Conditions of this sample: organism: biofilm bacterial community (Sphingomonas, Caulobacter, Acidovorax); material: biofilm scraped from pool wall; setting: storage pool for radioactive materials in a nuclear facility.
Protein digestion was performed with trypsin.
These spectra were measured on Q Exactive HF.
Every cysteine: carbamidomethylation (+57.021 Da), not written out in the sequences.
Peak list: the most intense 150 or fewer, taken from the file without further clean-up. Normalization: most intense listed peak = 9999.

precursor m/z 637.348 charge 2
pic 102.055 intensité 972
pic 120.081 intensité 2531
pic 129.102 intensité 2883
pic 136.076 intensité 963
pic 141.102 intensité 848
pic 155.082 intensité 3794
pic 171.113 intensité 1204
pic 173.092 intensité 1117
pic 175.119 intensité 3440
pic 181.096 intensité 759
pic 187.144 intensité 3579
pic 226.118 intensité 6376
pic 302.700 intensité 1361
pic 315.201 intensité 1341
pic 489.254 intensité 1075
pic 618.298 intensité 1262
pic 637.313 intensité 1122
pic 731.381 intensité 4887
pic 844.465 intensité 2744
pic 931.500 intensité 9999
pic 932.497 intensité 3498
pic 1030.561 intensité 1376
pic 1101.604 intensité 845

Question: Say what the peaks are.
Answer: 175.119: y1 +R; 489.254: y3 +WQ; 618.298: y4 +E; 731.381: y5 +L; 844.465: y6 +L; 931.500: y7 +S; 1030.561: y8 +V; 1101.604: y9 +A; 173.092: b2 +AT; 155.082: b2-H2O; 226.118: b3-H2O; 171.113: int(AV); 102.055: Imm-E; 932.497: y7 13C

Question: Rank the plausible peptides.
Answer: {"ATAVSLLEWQR": 0.99}

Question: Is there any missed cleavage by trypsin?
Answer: None.

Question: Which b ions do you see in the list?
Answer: b2.